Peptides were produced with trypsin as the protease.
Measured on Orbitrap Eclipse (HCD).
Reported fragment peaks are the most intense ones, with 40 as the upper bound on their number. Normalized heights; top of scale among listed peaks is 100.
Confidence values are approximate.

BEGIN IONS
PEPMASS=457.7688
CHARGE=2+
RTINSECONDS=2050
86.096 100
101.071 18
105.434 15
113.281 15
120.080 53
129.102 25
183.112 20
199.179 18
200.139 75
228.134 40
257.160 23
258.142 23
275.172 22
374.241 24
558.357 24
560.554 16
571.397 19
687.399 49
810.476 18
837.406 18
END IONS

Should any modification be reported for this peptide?
No, there is none to report.

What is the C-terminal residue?
Lysine, symbol K.

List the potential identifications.
- NLEALVQK [high]

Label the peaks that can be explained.
| m/z | ion |
|---|---|
| 86.096 | imm. L/I |
| 101.071 | imm. Q |
| 129.102 | y1-H2O |
| 200.139 | a2 |
| 228.134 | b2 |
| 257.160 | y2-H2O |
| 258.142 | y2-NH3 |
| 275.172 | y2 |
| 374.241 | y3 |
| 558.357 | y5 |
| 687.399 | y6 |

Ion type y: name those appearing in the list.
y2, y3, y5 and y6.